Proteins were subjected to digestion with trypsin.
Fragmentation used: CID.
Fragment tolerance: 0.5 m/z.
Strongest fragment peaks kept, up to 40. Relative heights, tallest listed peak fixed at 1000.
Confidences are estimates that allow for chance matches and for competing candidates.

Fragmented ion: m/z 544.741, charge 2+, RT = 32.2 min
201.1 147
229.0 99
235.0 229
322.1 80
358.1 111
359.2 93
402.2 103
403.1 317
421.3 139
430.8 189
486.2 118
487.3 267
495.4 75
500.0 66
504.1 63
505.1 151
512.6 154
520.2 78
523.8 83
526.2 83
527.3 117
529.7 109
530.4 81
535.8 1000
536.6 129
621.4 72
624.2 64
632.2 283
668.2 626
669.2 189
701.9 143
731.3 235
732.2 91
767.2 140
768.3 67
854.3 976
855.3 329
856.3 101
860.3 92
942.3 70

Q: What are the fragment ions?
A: y4 = 402.2 | y5 = 505.1 | y6 = 668.2 | y7 = 767.2 | y8 = 854.3 | b2 = 235.0 | b3 = 322.1 | b9 = 942.3 | y2-17 = 201.1 | b4-18 = 403.1 | parent-18^2 = 535.8 | y7 13C = 768.3 | y8 13C = 855.3

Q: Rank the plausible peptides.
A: SM(+15.99)SVYCSPAK - firm, 99%

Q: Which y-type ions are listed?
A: y4, y5, y6, y7 and y8.

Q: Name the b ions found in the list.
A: b2, b3 and b9.

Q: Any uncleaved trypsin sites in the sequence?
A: Missed cleavages: none.

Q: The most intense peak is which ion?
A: Assignment for m/z 535.8: parent-18^2, i.e. the whole peptide after loss of water.